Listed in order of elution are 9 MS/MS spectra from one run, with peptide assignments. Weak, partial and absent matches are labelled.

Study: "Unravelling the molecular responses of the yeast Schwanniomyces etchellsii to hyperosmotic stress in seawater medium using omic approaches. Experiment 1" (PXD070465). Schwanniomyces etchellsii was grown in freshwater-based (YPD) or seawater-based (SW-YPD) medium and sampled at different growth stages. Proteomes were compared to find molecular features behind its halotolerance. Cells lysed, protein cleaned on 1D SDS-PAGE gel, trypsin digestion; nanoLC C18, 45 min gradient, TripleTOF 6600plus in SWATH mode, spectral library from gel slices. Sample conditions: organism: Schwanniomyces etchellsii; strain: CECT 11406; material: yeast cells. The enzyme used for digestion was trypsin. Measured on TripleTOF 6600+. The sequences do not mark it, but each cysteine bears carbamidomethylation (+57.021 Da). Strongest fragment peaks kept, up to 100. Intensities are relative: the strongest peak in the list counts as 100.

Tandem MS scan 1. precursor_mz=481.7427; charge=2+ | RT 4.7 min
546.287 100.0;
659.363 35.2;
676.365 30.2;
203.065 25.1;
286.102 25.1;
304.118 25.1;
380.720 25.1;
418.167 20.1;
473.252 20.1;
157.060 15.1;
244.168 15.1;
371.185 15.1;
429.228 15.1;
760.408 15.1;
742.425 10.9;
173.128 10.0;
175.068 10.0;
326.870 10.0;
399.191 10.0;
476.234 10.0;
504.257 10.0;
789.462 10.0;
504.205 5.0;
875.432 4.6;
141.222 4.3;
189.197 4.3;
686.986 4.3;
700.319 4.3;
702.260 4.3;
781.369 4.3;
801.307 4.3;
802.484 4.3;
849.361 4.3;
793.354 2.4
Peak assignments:
- y2+ +PK, 244.168
- y5+ +SSQ, 546.287
- y6+ +I, 659.363
- y7+ +T, 760.408
- y7++, 380.720
- y8+ +D, 875.432
- b2+ +SD, 203.065
- b3+ +T, 304.118
- y8-H2O++, 429.228
- b3-H2O+, 286.102
- b4-H2O+, 399.191
Interpretation: SDTISSQPK, probability 0.99

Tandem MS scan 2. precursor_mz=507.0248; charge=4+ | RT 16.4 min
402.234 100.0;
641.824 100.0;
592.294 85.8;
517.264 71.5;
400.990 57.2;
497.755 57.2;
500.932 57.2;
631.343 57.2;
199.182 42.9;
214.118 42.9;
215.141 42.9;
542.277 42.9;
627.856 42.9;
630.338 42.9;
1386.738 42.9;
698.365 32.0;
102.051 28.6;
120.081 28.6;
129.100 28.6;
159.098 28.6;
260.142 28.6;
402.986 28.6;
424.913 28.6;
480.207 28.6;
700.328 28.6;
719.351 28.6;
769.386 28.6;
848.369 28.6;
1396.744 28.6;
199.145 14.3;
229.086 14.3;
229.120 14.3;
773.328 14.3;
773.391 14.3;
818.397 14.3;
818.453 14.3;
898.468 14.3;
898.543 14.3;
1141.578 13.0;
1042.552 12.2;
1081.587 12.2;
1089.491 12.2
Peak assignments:
- y4+, 402.234
- y5+ +D, 517.264
- y6+ +I, 630.338
- b7+, 818.453
- b11++, 592.294
- b12++ +V, 641.824
- b13++ +L, 698.365
- y1-H2O+, 129.100
- b9-H2O++, 497.755
- imm(F), 120.081
Interpretation: LSNEKFVHGGNVLIDPSAK, probability 0.90

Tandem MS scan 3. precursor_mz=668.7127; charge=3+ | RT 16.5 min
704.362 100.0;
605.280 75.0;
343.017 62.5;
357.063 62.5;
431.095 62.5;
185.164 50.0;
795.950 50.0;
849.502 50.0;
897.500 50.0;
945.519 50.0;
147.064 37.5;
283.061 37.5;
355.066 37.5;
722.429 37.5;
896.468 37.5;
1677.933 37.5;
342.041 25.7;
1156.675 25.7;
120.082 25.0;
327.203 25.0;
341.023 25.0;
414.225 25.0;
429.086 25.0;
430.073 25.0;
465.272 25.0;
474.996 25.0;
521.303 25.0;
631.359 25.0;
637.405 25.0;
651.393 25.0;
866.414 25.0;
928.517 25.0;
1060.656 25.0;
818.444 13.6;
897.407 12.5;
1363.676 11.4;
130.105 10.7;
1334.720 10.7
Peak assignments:
- y5+, 605.280
- y6+ +V, 704.362
- y8+ +QL, 945.519
- y14++, 795.950
- y15+ +S, 1677.933
- b3+ +IVN, 327.203
- b8+, 849.502
- b9-NH3++, 465.272
- a2+, 185.164
Interpretation: IVNSHGLKPIQLVTDNQK, probability 0.90

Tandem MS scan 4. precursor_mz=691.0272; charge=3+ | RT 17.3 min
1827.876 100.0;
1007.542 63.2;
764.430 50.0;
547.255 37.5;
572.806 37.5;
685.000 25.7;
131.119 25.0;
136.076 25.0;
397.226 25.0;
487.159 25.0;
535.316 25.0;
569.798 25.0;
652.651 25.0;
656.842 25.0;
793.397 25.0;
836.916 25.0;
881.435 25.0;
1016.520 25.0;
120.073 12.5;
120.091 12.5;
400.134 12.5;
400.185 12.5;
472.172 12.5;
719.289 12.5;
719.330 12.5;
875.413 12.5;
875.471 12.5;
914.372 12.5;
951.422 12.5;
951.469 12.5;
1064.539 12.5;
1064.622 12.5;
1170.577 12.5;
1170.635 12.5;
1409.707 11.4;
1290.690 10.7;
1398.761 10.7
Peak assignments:
- y5+, 535.316
- y7+ +TQ, 764.430
- y10+ +GSV, 1007.542
- y11+ +Y, 1170.577
- y15++, 836.916
- b9+, 1064.539
- imm(Y), 136.076
Interpretation: EGVIKPNYYGSVTQSSTLK, probability 0.90

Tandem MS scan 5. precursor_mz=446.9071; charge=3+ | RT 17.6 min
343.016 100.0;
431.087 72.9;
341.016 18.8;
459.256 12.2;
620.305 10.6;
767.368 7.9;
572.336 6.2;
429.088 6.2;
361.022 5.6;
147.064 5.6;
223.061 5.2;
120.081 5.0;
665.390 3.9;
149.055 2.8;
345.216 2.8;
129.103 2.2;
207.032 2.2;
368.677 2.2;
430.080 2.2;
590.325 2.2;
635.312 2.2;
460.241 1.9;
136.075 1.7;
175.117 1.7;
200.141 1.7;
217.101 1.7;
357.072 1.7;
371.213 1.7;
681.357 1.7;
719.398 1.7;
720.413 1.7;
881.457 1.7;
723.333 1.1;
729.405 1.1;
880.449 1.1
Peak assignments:
- y3+ +PTK, 345.216
- y4+ +N, 459.256
- y5+ +I, 572.336
- y6+ +F, 719.398
- b6+, 620.305
- b7+ +F, 767.368
- b8+ +I, 880.449
- y1-H2O+, 129.103
- imm(F), 120.081
Interpretation: KFGATDFINPTK, probability 0.90

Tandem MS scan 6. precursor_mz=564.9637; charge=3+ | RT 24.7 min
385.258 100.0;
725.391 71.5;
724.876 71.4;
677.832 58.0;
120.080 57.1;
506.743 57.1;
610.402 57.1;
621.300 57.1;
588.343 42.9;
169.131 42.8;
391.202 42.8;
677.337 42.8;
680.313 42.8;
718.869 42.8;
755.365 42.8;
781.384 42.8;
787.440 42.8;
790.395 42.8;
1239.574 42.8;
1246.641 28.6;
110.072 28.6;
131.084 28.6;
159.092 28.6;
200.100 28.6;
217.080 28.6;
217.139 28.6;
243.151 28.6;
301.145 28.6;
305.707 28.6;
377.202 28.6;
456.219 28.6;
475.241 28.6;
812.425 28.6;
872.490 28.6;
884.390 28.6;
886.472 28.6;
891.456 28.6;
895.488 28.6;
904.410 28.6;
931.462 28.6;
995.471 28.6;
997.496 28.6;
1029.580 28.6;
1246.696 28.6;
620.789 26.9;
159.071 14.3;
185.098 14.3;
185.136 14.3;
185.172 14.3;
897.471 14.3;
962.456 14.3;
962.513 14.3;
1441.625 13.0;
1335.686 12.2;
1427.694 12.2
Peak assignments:
- y3+ +PLR, 385.258
- y5+ +PK, 610.402
- y5++, 305.707
- y7+ +FD, 872.490
- y10+ +WST, 1246.641
- y12++ +TT, 724.876
- y13++ +M, 790.395
- y13-H2O++, 781.384
- a2+, 217.139
- imm(F), 120.080
- imm(W), 159.092
Interpretation: LMTTWSTFDPKPLR, probability 0.90

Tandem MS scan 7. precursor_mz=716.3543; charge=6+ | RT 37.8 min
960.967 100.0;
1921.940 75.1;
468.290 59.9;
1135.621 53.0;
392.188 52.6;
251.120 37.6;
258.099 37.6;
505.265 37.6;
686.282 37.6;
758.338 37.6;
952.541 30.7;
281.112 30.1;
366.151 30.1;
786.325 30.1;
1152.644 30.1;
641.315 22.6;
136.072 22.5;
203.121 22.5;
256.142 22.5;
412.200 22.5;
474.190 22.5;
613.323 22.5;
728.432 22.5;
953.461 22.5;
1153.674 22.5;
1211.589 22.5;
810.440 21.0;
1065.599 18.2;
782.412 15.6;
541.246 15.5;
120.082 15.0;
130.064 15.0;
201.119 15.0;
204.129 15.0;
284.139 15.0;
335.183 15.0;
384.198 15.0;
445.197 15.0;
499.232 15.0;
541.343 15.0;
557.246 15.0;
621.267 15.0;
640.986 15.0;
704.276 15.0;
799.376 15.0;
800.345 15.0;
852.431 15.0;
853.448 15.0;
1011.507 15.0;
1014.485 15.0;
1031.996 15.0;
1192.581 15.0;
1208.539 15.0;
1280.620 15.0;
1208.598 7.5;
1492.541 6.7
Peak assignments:
- y4+, 468.290
- y7+ +VNE, 810.440
- y10+ +PDL, 1135.621
- y16++, 960.967
- y16+++, 640.986
- y21++, 1280.620
- b3+ +IDY, 392.188
- b4+ +L, 505.265
- b11+, 1208.539
- int. PWQ, 412.200
- int. PCVEYH, 786.325
- imm(F), 120.082
- y16+++ M+1, 641.315
Interpretation: IDYLPGGFDETITPTLPWQEVPCVEYHPDLVNEPVPR, probability 0.60

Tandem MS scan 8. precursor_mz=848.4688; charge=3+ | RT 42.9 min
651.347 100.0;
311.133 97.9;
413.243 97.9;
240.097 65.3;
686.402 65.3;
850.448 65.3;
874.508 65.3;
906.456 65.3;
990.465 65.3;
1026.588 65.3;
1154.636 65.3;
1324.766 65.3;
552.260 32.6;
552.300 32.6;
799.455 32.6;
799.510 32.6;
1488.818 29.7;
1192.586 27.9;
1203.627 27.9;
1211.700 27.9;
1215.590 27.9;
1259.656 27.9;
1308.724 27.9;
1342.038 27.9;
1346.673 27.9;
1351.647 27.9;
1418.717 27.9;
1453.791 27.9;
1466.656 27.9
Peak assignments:
- y8+, 799.455
- y10+ +QV, 1026.588
- y11+ +Q, 1154.636
- y13+ +GL, 1324.766
- b2+ +(-17.03)-QQ, 240.097
- b3+ +A, 311.133
- b6+ +LQV, 651.347
- b13-NH3+, 1259.656
Interpretation: (-17.03)-QQALQVNIAAAQGLQQVLASNLGPK, probability 0.90

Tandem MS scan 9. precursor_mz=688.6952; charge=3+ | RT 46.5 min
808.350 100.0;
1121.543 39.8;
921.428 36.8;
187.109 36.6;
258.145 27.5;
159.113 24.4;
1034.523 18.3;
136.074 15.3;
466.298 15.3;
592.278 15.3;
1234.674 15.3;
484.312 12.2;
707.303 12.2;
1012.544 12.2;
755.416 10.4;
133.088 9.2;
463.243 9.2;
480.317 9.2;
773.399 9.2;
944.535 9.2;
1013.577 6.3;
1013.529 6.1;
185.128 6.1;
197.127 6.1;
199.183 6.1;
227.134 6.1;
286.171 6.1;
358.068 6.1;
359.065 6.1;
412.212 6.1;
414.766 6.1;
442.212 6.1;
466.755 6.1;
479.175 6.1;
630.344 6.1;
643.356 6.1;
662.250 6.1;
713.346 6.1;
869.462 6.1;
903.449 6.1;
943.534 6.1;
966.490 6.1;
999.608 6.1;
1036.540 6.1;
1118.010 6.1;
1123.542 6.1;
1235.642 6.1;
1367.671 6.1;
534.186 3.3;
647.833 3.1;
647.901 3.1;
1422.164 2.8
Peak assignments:
- y5+, 592.278
- y6+ +D, 707.303
- y7+ +T, 808.350
- y8+ +I, 921.428
- y9+ +L, 1034.523
- y10+ +S, 1121.543
- b2+ +SV, 187.109
- b3+ +A, 258.145
- b5+ +LL, 484.312
- b9+, 943.534
- b5-H2O+, 466.298
- b10-H2O+, 1012.544
- b10-NH3+, 1013.529
- a2+, 159.113
- int. AL, 185.128
Interpretation: SVALLSQMLSLITDEGQMK, probability 0.99